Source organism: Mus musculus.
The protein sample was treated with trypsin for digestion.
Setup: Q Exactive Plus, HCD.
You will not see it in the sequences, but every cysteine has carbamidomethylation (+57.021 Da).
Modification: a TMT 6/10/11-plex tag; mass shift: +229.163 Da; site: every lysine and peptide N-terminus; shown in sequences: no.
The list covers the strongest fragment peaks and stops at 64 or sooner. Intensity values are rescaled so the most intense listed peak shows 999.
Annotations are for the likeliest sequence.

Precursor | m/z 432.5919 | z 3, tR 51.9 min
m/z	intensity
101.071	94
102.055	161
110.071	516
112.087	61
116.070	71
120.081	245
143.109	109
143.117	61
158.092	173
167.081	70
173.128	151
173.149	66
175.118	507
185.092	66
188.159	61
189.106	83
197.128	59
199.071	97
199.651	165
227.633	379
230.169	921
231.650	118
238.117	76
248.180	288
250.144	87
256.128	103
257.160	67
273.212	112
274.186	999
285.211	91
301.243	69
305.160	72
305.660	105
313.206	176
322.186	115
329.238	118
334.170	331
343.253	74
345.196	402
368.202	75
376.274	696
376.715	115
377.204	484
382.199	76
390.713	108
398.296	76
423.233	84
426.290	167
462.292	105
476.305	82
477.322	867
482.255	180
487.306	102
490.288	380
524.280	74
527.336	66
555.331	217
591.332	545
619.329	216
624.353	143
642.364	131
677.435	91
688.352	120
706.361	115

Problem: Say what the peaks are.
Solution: 376.27: y1 | 477.32: y2 | 677.44: y4 | 377.20: b1 | 490.29: b2 | 619.33: b3 | 706.36: b4 | 426.29: b2-CH4SO | 555.33: b3-CH4SO | 642.36: b4-CH4SO | 688.35: b4-H2O | 462.29: a2 | 591.33: a3 | 102.06: E immonium | 230.17: whole tag

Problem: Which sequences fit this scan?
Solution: M[+15.9949]IESLTK
Reliability: 99%

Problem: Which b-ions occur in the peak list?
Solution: b1, b2, b3 and b4.